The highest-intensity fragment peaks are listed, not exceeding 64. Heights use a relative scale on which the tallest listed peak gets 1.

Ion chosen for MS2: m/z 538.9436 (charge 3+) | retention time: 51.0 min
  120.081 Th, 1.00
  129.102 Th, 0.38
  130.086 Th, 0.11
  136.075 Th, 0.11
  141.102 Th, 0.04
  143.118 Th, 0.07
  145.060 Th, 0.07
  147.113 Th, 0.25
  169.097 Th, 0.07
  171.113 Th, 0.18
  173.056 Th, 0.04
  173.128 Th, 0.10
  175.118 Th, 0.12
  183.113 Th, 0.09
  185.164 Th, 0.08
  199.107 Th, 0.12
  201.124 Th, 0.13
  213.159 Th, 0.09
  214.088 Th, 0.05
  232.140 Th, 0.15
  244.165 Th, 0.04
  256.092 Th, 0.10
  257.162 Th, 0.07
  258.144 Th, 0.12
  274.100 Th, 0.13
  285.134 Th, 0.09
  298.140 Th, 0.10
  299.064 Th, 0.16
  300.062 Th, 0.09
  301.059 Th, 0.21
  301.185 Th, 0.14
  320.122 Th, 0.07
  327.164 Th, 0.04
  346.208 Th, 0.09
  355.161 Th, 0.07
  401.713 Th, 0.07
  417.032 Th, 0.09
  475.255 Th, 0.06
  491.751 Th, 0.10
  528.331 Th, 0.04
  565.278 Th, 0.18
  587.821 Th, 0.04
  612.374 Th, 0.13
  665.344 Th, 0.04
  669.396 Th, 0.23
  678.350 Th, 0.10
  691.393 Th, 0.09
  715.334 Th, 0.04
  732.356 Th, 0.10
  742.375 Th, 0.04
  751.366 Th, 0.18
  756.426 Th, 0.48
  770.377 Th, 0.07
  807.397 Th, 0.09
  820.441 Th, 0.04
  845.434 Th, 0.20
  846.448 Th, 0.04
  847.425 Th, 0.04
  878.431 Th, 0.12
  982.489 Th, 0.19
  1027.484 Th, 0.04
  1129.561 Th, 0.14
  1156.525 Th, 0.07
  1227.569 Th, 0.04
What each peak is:
120.08	F immonium
129.10	y1-H2O
130.09	y1-NH3
143.12	a2
145.06	internal-GD-CO
147.11	y1
171.11	b2
173.06	internal-GD
173.13	internal-TV-CO
183.11	internal-TV-H2O
201.12	internal-TV
256.09	internal-GDT-H2O
257.16	y2-H2O
258.14	a3
274.10	internal-GDT
285.13	internal-FH
346.21	y3
475.26	y4
491.75	y8(2+)
565.28	y9(2+)
665.34	y11(2+)
715.33	y6-NH3
732.36	y6
742.38	y13-H2O(2+)
751.37	y13(2+)
770.38	b7
845.43	y7
982.49	y8
1129.56	y9
Interpretation: IGDTVFHLQEEAQK
Confidence in the match: high, 99%
Alternatives: none close
Mods: none | Formula: C71H111N19O24 | Monoisotopic mass: 1613.8049 Da | Precursor error: +2.5 ppm | Backbone bonds with an ion: 10 of 13 | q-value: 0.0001 | Protein match: Neurexin (DPMN_039745, A0A9D4CVD1) | Organism: Dreissena polymorpha

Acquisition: The biological material was derived from Dreissena polymorpha. Digestion of the proteins employed trypsin. Acquisition was done on Q Exactive HF.